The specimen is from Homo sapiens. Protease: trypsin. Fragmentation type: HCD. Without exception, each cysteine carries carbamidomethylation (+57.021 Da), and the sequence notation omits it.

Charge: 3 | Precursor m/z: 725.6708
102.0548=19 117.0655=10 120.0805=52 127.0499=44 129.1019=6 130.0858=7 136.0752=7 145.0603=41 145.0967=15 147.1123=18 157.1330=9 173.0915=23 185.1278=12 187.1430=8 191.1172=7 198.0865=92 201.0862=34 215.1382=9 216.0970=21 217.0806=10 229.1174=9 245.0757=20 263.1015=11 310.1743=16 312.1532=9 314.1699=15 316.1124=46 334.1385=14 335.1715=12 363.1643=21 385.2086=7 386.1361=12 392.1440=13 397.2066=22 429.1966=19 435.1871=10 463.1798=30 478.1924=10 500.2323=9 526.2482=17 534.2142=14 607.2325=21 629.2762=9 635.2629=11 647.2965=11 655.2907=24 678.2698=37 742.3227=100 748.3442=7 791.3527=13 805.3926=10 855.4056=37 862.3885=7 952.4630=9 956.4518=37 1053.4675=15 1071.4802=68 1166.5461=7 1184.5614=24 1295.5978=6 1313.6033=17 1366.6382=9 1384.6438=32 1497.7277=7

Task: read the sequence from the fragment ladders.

Precursor m/z 725.6708 at 3+ works out to 2173.991 Da neutral mass.

Beginning at water plus a proton (19.018), read the y ions from the C-terminus:
y1 147.1123: +128.0945 = K
y2 310.1743: +163.0620 = Y
y3 397.2066: +87.0323 = S
y4 526.2482: +129.0416 = E
y5 655.2907: +129.0425 = E
y6 742.3227: +87.0320 = S
y7 855.4056: +113.0829 = L/I
y8 956.4518: +101.0462 = T
y9 1071.4802: +115.0284 = D
y10 1184.5614: +113.0812 = L/I
y11 1313.6033: +129.0419 = E
y12 1384.6438: +71.0405 = A
y13 1497.7277: +113.0839 = L/I
Subtract the last y ion from the whole peptide (MH+): 677.27 = a gap, not read here

Here is the b series, read from the N-terminus and starting from a proton (1.007):
b? 145.0603: +144.0530 = perhaps G + S (order unknown)
b? 216.0970: +71.0367 = A
b? 363.1643: +147.0673 = F
b? 478.1924: +115.0281 = D
b? 607.2325: +129.0401 = E
b? 678.2698: +71.0373 = A
b? 791.3527: +113.0829 = L/I
b? 862.3885: +71.0358 = A

These singly charged ions give only part of the sequence: <gap 144.0530>AFDEALAELDTLSEESYK. Mass does not tell L from I, so L stands for either.

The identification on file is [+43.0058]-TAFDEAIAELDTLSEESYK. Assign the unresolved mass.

- [+43.0058]-T: calculated 144.053, observed 144.0530
The peptide's calculated mass is 2173.990 Da.

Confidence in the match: 0.99
Labelled peaks: 742.3227 -> y6; 198.0865 -> b2-H2O; 1071.4802 -> y9; 120.0805 -> F immonium; 316.1124 -> int. DEA; 145.0603 -> b1; 855.4056 -> y7; 678.2698 -> b6; 956.4518 -> y8; 201.0862 -> int. EA; 1384.6438 -> y12; 463.1798 -> int. AFDE; 1184.5614 -> y10; 655.2907 -> y5; 173.0915 -> int. EA-CO; 397.2066 -> y3; 607.2325 -> b5; 216.0970 -> b2; 363.1643 -> b3; 245.0757 -> int. DE; 429.1966 -> int. DEAI; 102.0548 -> E immonium; 147.1123 -> y1; 526.2482 -> y4; 1313.6033 -> y11; 310.1743 -> y2; 314.1699 -> int. EAI; 1053.4675 -> y9-H2O; 334.1385 -> int. AFD; 392.1440 -> int. FDE; 791.3527 -> b7; 335.1715 -> a3; 185.1278 -> int. AI; 263.1015 -> int. FD; 217.0806 -> int. DT; 478.1924 -> b4; 117.0655 -> a1; 1366.6382 -> y12-H2O; 157.1330 -> int. AI-CO; 215.1382 -> int. TL; 229.1174 -> int. LD; 187.1430 -> int. TL-CO; 862.3885 -> b8; 1166.5461 -> y10-H2O; 130.0858 -> y1-NH3; 1497.7277 -> y13; 136.0752 -> Y immonium; 385.2086 -> int. EAIA; 129.1019 -> y1-H2O; 1295.5978 -> y11-H2O